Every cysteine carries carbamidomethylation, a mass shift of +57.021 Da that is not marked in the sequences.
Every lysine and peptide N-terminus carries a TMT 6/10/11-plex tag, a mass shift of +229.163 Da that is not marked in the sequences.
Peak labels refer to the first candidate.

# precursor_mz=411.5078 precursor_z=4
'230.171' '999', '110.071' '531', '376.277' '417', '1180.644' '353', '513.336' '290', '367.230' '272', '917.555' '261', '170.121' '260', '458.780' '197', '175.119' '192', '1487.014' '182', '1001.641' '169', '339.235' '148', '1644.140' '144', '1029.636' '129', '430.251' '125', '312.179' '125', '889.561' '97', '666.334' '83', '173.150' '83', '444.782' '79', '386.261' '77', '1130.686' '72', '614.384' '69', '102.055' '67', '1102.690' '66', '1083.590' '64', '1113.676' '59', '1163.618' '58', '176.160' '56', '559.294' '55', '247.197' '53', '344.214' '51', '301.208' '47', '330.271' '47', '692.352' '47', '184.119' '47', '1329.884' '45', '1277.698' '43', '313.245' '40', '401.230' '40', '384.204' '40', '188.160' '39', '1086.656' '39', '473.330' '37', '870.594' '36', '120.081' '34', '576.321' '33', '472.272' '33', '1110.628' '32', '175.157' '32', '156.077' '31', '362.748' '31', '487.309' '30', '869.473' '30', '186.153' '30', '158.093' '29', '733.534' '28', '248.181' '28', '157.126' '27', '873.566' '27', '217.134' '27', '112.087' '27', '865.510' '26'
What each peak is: whole tag 230.171, H immonium 110.071, y(1) 376.277, y(2) 513.336, b(4)^2 458.780, a(5) 1001.641, b(5) 1029.636, b(2) 430.251, b(6) 1130.686, y(3) 614.384, E immonium 102.055, a(6) 1102.690, b(3) 559.294, b(1) 301.208
Proposed sequence: AEEKLTHK
Reliability: 99%
Close rivals: n/a
Modified residues: only the fixed ones
Molecular formula: C65[13C]12H130N15[15N]3O20
Theoretical neutral mass: 1642.0022 Da
Mass error: -0.1 ppm
Share of listed intensity explained: 46%
Backbone bonds with an ion: 7 of 7
Source protein: Stathmin (STMN1, P16949)
Residues: 97-104
Observed mass: 1642.002 Da
Specificity: one end was not made by the enzyme
Order taken from the database: none

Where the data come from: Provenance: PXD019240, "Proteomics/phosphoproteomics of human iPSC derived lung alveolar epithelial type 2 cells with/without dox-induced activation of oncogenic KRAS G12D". The sample comes from Homo sapiens. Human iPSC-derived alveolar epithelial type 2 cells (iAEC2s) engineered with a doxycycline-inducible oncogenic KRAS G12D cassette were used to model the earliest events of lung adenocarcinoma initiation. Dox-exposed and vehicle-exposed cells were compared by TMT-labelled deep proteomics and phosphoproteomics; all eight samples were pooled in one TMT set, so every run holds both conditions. The sample: strain: iPSC line with NKX2-1 GFP and SFTPC tdTomato reporters; material: iPSC-derived alveolar epithelial type 2 cells; genotype: doxycycline-inducible KRAS G12D in AAVS1; extract: whole proteome; tmt mix: doxycycline vs vehicle. Proteolysis: trypsin. Measurements were performed with Q Exactive HF-X as the instrument. Fragment peaks have been charge-reduced to 1+ wherever their charge could be determined.